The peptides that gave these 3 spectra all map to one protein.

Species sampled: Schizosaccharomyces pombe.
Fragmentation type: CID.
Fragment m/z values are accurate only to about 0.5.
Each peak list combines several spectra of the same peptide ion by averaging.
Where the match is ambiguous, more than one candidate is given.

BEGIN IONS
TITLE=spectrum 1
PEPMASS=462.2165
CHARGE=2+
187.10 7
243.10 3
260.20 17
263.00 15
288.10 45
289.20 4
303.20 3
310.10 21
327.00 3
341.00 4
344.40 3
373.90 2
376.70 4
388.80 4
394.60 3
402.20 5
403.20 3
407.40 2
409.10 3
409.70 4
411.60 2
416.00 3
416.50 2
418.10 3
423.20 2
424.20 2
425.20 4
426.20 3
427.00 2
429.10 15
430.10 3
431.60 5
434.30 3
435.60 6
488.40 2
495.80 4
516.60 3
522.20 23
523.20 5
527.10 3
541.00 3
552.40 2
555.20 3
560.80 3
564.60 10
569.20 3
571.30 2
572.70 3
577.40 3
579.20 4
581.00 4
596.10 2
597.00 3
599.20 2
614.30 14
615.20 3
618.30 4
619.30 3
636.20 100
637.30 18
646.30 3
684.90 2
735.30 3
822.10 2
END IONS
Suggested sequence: TWNPDYK
Confidence in the match: 0.98
Also possible: none found
Peak identities: {"260.20": "a2", "288.10": "b2", "310.10": "y2", "402.20": "b3", "425.20": "y3", "522.20": "y4", "523.20": "y4 isotope", "614.30": "b5", "615.20": "b5 isotope", "618.30": "y5-H2O", "636.20": "y5", "637.30": "y5 isotope"}

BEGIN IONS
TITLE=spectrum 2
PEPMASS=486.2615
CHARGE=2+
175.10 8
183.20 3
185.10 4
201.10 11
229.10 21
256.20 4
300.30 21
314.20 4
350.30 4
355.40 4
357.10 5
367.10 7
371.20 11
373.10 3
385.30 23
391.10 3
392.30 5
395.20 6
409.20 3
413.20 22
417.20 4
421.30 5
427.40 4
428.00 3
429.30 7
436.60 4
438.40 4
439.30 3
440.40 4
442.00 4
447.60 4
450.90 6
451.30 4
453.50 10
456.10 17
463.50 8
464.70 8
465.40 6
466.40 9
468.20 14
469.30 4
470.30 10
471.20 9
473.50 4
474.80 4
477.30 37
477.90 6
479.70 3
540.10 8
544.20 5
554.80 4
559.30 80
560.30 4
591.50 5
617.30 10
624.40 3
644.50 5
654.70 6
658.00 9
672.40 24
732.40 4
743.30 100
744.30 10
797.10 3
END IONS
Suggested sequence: VEALAPSER
Confidence in the match: 0.99
Also possible: none found
Peak identities: {"175.10": "y1", "201.10": "a2", "229.10": "b2", "300.30": "b3", "391.10": "y3", "395.20": "b4-H2O", "413.20": "b4", "470.30": "y4-H2O", "477.30": "p-H2O++", "559.30": "y5", "560.30": "y5 isotope", "672.40": "y6", "743.30": "y7", "744.30": "y7 isotope"}

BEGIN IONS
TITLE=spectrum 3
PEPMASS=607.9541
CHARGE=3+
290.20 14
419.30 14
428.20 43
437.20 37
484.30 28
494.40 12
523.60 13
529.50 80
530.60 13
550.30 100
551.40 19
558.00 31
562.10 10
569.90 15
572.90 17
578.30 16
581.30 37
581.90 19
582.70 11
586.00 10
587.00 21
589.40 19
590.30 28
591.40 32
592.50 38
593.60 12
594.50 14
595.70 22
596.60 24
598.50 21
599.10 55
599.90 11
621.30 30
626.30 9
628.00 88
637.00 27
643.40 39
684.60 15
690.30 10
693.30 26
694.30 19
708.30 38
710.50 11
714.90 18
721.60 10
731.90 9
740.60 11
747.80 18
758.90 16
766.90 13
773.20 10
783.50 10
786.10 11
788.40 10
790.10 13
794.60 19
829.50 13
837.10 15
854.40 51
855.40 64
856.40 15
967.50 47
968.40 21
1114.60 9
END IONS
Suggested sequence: YAQYEQAIFSALM[Oxidation]DR
Confidence in the match: 0.99
Also possible: none found
Peak identities: {"290.20": "y2", "437.20": "y3", "484.30": "b8++", "550.30": "y4", "551.40": "y4 isotope", "558.00": "b9++", "592.50": "b10-H2O++", "621.30": "y5", "628.00": "b11-H2O++", "637.00": "b11++", "690.30": "y6-H2O", "693.30": "b12++", "708.30": "y6", "766.90": "b13++", "794.60": "y13++", "854.40": "b7", "855.40": "y7", "856.40": "y7 isotope", "967.50": "b8", "1114.60": "b9"}

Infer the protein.
Protein arginine N-methyltransferase skb1 (skb1, P78963).

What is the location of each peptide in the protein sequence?
VEALAPSER (41-49), YAQYEQAIFSALMDR (306-320), TWNPDYK (389-395).

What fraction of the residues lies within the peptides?
The sequence coverage is 31 of 625 residues, equal to 5%.